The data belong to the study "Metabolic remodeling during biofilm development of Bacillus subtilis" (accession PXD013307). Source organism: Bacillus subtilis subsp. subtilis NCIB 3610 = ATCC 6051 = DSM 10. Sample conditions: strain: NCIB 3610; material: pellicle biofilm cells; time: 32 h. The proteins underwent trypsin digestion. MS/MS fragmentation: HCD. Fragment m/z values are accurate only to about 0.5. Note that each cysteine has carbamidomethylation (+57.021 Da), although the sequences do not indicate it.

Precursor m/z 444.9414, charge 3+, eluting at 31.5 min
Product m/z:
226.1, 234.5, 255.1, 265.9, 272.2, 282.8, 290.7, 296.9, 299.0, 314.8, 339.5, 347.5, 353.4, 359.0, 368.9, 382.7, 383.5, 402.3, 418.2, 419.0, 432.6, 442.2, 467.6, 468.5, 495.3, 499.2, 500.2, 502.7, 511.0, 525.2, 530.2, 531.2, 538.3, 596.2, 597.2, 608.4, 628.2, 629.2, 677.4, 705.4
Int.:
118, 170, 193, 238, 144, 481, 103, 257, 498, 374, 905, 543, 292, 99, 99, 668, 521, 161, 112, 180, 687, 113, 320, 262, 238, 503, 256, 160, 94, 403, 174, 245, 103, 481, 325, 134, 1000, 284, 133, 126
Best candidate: RKPLPLPELNR
ID confidence: 99%
Bonds covered: 6 of 10
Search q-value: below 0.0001
Protein match: Polyketide synthase PksL (pksL, Q05470)
Residues: 4496-4506
Precursor neutral mass: 1331.802 Da
Residues whose order the peaks leave open: R1-K2, P3-L4, L9-R11
Marked peaks: 402.3: y3 | 531.2: y4 | 628.2: y5 | 314.8: y5++ | 525.2: y9++ | 495.3: b4 | 296.9: b5++ | 705.4: b6 | 353.4: b6++ | 629.2: y5 13C